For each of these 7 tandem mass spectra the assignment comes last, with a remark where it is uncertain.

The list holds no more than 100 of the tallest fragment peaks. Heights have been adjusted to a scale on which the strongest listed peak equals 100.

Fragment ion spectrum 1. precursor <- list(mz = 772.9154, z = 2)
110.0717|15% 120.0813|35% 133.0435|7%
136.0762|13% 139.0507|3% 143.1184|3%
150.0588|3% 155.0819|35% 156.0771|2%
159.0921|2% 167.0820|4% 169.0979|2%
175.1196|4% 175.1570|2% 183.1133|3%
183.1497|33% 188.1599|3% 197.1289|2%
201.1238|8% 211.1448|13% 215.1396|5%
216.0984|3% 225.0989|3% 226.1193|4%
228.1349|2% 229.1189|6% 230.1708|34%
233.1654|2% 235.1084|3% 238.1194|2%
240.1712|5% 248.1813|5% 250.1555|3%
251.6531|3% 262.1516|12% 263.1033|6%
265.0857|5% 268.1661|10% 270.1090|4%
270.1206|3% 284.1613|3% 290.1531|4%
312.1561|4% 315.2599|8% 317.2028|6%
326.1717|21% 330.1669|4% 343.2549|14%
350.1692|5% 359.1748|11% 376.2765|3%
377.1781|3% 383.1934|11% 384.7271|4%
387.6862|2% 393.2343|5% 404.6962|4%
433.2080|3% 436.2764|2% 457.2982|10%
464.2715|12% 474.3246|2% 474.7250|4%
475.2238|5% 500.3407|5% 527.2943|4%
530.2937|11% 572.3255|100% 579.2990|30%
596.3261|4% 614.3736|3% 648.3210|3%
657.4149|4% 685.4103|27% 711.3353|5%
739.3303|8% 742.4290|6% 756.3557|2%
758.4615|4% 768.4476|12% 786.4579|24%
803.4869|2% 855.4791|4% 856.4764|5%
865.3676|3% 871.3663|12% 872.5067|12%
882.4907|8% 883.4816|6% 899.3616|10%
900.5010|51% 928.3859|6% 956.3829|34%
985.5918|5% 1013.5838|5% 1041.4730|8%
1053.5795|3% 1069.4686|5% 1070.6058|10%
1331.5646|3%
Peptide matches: unknown

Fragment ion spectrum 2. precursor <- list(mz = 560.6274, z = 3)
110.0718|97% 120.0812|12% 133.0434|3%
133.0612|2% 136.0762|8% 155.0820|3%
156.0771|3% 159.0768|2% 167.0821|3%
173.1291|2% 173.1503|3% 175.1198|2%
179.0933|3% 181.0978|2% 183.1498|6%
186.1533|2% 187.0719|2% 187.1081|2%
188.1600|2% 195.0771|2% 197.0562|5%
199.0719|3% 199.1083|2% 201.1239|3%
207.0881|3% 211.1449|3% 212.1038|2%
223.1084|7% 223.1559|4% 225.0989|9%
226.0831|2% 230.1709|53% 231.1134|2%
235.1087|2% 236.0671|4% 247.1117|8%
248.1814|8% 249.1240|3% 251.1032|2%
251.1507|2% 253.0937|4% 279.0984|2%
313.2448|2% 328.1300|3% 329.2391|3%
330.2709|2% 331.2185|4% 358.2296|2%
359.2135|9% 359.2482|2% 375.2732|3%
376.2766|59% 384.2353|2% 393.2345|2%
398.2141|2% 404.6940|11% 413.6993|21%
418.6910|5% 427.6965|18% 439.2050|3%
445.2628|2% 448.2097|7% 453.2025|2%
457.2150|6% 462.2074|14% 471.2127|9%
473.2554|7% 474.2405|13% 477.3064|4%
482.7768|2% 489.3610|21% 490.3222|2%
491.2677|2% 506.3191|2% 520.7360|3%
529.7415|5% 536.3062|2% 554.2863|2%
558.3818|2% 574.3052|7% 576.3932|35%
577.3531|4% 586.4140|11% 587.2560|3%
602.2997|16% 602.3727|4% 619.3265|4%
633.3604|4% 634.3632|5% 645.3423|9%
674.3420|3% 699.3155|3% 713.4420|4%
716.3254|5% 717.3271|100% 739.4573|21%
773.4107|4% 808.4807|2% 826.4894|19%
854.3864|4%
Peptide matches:
  (+229.16)-EN(+0.98)QN(+0.98)HSYSLK(+229.16) 80%
  (+229.16)-ENQ(+0.98)N(+0.98)HSYSLK(+229.16) 15%
These differ only in where the modification sits.
Species: Mus musculus
Peak identities for the first candidate:
mz,ion
110.0718,imm(H)
136.0762,imm(Y)
173.1291,int. SL-CO
201.1239,int. SL
207.0881,int. HS-H2O
223.1084,int. SY-CO
225.0989,int. HS
230.1709,tag ion
251.1032,int. SY
253.0937,int. N(+0.98)H
331.2185,a1
359.2135,b1
359.2482,y1-NH3
376.2766,y1
418.6910,b5-H2O++
427.6965,b5++
457.2150,b2-NH3
462.2074,b6-H2O++
471.2127,b6++
474.2405,b2
489.3610,y2
558.3818,y3-H2O
574.3052,a3
576.3932,y3
587.2560,b8-H2O++
602.2997,b3
699.3155,b4-H2O
717.3271,b4
739.4573,y4
808.4807,y5-H2O
826.4894,y5
854.3864,b5

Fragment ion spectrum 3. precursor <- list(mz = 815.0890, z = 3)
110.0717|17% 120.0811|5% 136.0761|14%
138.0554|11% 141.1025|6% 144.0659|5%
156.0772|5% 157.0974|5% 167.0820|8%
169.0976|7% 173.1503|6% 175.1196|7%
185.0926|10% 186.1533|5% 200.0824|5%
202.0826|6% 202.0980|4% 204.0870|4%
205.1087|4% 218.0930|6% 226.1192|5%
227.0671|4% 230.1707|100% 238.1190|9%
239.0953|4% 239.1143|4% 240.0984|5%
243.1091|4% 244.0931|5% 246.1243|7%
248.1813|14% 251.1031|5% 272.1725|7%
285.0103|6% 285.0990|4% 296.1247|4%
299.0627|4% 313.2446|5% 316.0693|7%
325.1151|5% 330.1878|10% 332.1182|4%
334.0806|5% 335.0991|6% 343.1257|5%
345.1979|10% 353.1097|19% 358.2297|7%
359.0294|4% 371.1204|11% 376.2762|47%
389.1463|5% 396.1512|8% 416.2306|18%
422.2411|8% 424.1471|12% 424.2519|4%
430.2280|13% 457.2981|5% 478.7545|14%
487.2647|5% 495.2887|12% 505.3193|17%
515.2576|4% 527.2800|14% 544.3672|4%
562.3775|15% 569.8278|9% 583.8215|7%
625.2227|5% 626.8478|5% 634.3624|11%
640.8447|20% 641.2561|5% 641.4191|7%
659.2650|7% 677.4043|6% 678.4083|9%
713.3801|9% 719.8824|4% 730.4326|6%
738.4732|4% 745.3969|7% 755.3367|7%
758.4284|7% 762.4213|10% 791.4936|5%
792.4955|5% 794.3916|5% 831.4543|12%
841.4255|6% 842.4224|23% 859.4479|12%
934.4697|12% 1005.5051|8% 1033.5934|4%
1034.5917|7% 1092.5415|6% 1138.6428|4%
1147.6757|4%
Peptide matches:
  (+229.16)-N(+0.98)GTRAEPPLNASAGDQEEK(+229.16) 99%
Theoretical neutral mass: 2442.2392 Da
Intensity explained: 43%
Species: Mus musculus
Peak identities:
mz,ion
230.1707,tag ion
244.0931,int. AGD
330.1878,b4++
345.1979,b1
376.2762,y1
422.2411,int. PPLN
430.2280,b6++
478.7545,b7++
505.3193,y2
527.2800,b8++
583.8215,b9++
634.3624,y3
640.8447,b10++
713.3801,b5-NH3
719.8824,b12++
745.3969,y4-NH3
762.4213,y4
831.4543,a6
841.4255,b15++
842.4224,b6-NH3
859.4479,b6
934.4697,y6
1005.5051,y7
1092.5415,y8

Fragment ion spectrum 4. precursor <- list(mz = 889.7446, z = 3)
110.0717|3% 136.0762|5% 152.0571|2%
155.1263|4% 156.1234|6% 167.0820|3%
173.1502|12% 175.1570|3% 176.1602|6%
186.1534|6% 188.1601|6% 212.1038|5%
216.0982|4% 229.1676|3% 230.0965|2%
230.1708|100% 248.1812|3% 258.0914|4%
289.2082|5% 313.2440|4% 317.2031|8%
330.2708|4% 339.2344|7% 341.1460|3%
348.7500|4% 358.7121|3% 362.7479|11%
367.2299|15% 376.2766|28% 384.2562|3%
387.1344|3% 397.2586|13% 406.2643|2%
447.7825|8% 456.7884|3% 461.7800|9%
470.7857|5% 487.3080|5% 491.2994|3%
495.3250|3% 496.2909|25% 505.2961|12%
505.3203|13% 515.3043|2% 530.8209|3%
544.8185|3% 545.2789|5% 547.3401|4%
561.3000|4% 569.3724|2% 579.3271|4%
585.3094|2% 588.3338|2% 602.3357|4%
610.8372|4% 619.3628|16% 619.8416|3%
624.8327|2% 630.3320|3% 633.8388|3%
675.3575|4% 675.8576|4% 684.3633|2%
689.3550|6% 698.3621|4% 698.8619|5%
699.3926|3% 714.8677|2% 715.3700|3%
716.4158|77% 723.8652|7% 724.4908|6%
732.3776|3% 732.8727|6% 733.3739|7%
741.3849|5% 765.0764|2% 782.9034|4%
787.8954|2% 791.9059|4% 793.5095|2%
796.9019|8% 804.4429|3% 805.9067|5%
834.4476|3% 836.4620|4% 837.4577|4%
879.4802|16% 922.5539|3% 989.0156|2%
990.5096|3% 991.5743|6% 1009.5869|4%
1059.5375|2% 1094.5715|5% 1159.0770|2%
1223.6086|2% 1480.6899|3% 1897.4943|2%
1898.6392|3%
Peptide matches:
  (+229.16)-HK(+229.16)S(+79.97)ES(+79.97)PC(+57.02)ESQYPNEK(+229.16) 55%
  (+229.16)-HK(+229.16)SES(+79.97)PC(+57.02)ES(+79.97)QYPNEK(+229.16) 25%
  (+229.16)-HK(+229.16)S(+79.97)ESPC(+57.02)ES(+79.97)QYPNEK(+229.16) 15%
These differ only in where the modification sits.
Species: Mus musculus
Peak identities for the first candidate:
mz,ion
110.0717,imm(H)
136.0762,imm(Y)
230.1708,tag ion
339.2344,a1
341.1460,int. PNE
358.7121,y4++
362.7479,b2++
367.2299,b1
376.2766,y1
387.1344,int. PC(+57.02)E
397.2586,b3-H3PO4++
461.7800,b4-H3PO4++
487.3080,y2-H2O
505.3203,y2
545.2789,b5-H3PO4++
602.3357,y3-NH3
619.3628,y3
699.3926,y4-NH3
716.4158,y4
724.4908,b2
793.5095,b3-H3PO4
879.4802,y5
922.5539,b4-H3PO4
990.5096,y6-NH3
1094.5715,y7
1223.6086,y8
1480.6899,y10

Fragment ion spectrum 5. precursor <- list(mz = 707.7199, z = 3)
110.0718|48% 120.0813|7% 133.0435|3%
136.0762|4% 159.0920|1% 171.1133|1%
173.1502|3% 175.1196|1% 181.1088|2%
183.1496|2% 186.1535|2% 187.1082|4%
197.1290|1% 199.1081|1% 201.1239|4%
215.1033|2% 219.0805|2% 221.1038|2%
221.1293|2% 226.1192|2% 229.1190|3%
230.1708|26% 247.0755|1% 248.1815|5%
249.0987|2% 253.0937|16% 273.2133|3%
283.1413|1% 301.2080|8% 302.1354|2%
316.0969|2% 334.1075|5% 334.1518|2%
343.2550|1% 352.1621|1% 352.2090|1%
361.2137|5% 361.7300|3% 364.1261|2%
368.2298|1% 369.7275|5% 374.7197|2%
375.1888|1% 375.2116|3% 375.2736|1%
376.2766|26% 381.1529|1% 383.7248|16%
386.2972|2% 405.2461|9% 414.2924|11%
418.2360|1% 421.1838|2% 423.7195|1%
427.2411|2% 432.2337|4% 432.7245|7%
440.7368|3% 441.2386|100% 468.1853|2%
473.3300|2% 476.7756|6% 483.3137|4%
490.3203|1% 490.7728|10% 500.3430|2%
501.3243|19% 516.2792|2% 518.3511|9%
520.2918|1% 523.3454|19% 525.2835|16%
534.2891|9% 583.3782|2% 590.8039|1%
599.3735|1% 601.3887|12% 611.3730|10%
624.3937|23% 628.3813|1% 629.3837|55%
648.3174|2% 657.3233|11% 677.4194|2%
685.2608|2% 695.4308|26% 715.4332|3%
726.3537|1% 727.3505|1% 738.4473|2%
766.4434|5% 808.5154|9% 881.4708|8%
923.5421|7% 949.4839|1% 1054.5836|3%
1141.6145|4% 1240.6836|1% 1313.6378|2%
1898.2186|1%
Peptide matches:
  (+229.16)-ALSQHN(+0.98)VSMDIATFK(+229.16) 99%
Theoretical neutral mass: 2120.1342 Da
Intensity explained: 84%
Species: Mus musculus
Peak identities:
mz,ion
110.0718,imm(H)
120.0813,imm(F)
187.1082,int. VS
201.1239,int. LS
215.1033,int. N(+0.98)V
219.0805,int. SM
229.1190,int. DI
230.1708,tag ion
247.0755,int. MD
253.0937,int. HN(+0.98)
273.2133,a1
301.2080,b1
302.1354,int. N(+0.98)VS
316.0969,int. SMD-H2O
334.1075,int. SMD
352.1621,int. HN(+0.98)V
374.7197,b5-H2O++
375.2116,b5-NH3++
376.2766,y1
381.1529,int. QHN(+0.98)
383.7248,b5++
386.2972,a2
414.2924,b2
432.2337,b6-H2O++
432.7245,b6-NH3++
441.2386,b6++
468.1853,int. SQHN(+0.98)
473.3300,a3
483.3137,b3-H2O
490.7728,b7++
501.3243,b3
523.3454,y2
525.2835,b8-H2O++
534.2891,b8++
590.8039,b9-H2O++
601.3887,a4
611.3730,b4-H2O
624.3937,y3
629.3837,b4
648.3174,b10-H2O++
657.3233,b10++
677.4194,y4-H2O
695.4308,y4
738.4473,a5
766.4434,b5
808.5154,y5
881.4708,b6
923.5421,y6
1054.5836,y7
1141.6145,y8
1240.6836,y9
1313.6378,b10

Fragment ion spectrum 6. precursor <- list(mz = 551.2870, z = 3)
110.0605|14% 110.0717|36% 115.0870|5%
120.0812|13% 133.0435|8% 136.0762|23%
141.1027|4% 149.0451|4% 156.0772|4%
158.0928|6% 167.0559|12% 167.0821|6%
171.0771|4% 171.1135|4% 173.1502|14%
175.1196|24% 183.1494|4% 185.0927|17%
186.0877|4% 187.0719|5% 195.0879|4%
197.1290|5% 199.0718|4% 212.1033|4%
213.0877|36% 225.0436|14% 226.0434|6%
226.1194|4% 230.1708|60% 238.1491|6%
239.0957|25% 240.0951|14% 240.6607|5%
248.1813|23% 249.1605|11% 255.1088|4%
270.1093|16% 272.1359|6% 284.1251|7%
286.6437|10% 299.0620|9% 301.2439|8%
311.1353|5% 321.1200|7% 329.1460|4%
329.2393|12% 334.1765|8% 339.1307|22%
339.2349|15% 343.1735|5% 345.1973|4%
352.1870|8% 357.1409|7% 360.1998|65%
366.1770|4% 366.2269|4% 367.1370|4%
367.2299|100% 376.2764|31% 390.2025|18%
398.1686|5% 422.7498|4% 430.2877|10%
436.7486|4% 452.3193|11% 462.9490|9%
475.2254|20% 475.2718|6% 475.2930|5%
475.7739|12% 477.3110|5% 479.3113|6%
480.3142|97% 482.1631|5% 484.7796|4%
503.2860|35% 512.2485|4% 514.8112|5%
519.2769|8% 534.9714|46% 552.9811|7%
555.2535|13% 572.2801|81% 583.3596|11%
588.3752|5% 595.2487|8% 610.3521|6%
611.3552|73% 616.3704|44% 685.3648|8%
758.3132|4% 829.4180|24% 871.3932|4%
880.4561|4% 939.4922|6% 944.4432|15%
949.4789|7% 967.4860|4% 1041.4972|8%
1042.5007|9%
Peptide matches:
  (+229.16)-HLMPN(+0.98)GSLPDANR 99%
Theoretical neutral mass: 1650.8351 Da
Intensity explained: 57%
Species: Mus musculus
Peak identities:
mz,ion
110.0717,imm(H)
158.0928,y1-NH3
175.1196,y1
185.0927,int. PN(+0.98)-CO
186.0877,int. AN
187.0719,int. DA
213.0877,int. PN(+0.98)
230.1708,tag ion
240.6607,b2++
270.1093,int. PN(+0.98)G
272.1359,y2-NH3
284.1251,int. PDA
286.6437,y5++
334.1765,y6-H2O++
339.2349,a1
357.1409,int. PN(+0.98)GS
360.1998,y3
367.2299,b1
398.1686,int. PDAN
452.3193,a2
475.2254,y4
480.3142,b2
512.2485,y10-H2O++
555.2535,y5-NH3
572.2801,y5
583.3596,a3
611.3552,b3
685.3648,y6
829.4180,y8
880.4561,b6
939.4922,a7
944.4432,y9
949.4789,b7-H2O
967.4860,b7
1041.4972,y10
1042.5007,y10 13C

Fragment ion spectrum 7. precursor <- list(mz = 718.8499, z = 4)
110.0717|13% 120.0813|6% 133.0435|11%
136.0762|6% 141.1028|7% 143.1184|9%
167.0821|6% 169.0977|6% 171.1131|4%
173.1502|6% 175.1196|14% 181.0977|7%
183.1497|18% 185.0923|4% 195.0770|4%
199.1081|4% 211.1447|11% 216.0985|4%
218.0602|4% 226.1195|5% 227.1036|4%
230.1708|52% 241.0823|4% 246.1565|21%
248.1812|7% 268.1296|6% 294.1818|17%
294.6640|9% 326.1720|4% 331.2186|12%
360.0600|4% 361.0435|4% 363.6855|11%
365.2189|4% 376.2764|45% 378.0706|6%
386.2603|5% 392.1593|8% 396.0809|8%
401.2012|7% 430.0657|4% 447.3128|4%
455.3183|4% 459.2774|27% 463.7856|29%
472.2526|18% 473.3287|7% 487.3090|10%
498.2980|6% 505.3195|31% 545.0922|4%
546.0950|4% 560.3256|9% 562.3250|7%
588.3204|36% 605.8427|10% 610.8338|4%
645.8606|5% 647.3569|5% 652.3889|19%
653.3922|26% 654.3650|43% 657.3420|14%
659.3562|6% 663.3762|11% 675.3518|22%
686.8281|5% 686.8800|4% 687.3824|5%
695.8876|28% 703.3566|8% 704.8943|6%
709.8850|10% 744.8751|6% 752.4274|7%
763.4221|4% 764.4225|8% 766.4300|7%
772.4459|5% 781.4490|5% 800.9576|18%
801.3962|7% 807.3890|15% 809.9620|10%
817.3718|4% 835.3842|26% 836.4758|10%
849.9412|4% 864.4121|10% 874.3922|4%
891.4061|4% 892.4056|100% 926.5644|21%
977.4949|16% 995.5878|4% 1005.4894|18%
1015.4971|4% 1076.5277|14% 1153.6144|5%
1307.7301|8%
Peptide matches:
  (+229.16)-TQESC(+57.02)GIAPLT(+79.97)PSQS(+79.97)PK(+229.16)PEAR 99%
Theoretical neutral mass: 2871.3645 Da
Intensity explained: 59%
Species: Mus musculus
Peak identities:
mz,ion
133.0435,imm(C(cam))
141.1028,int. AP-CO
143.1184,int. GI-CO
167.0821,int. PS-H2O
169.0977,int. AP
171.1131,int. GI
175.1196,y1
183.1497,int. PL-CO
185.0923,int. PS
199.1081,int. PE-CO
211.1447,int. PL
216.0985,int. SQ
218.0602,int. C(+57.02)G
227.1036,int. PE
230.1708,tag ion
246.1565,y2
331.2186,b1
392.1593,int. PLT(+79.97)
455.3183,int. PK(+229.16)
459.2774,b2
463.7856,y6++
472.2526,y4
498.2980,y7-H3PO4++
560.3256,a3
562.3250,y8-H3PO4++
588.3204,b3
605.8427,y9-H3PO4++
647.3569,a4
654.3650,y10-H3PO4++
657.3420,b4-H2O
675.3518,b4
703.3566,y10++
744.8751,y11-H3PO4++
807.3890,a5
817.3718,b5-H2O
835.3842,b5
849.9412,y13-H3PO4++
864.4121,a6
874.3922,b6-H2O
892.4056,b6
926.5644,y6
977.4949,a7
995.5878,y7-H3PO4
1005.4894,b7
1076.5277,b8
1307.7301,y10-H3PO4

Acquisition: The sample was obtained from Mus musculus.